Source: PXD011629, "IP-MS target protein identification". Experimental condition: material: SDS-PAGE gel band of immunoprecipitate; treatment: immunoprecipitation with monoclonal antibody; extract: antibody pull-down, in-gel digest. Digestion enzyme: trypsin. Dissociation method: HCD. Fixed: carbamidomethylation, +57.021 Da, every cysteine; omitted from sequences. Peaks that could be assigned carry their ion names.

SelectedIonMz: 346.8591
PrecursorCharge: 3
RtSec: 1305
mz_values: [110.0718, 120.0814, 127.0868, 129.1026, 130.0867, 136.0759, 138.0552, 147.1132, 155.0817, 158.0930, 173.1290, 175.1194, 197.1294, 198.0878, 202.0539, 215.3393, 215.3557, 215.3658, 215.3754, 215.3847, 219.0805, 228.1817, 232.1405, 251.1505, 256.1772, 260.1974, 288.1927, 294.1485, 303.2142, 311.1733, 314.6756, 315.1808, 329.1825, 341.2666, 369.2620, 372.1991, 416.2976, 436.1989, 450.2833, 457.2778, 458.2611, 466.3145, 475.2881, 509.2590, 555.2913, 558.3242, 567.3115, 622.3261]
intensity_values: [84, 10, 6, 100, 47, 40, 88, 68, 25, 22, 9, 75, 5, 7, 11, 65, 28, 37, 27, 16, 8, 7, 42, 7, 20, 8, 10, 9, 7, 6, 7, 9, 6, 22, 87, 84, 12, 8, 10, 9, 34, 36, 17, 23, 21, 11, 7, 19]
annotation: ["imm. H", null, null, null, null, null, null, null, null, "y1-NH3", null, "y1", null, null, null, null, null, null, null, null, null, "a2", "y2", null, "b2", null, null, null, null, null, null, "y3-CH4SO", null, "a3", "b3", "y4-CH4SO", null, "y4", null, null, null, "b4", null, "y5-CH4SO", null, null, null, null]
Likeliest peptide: RVLPHGM[Oxidation]GR
Conf.: 0.99
Modifications: oxidation on M7
Formula: C43H75N17O11S
Precursor error: +0.2 ppm
Matched intensity: 39%
From protein: FAD-dependent oxidoreductase domain-containing protein 1 (FOXRED1, Q96CU9)
Residues: 4-12
Organism: Homo sapiens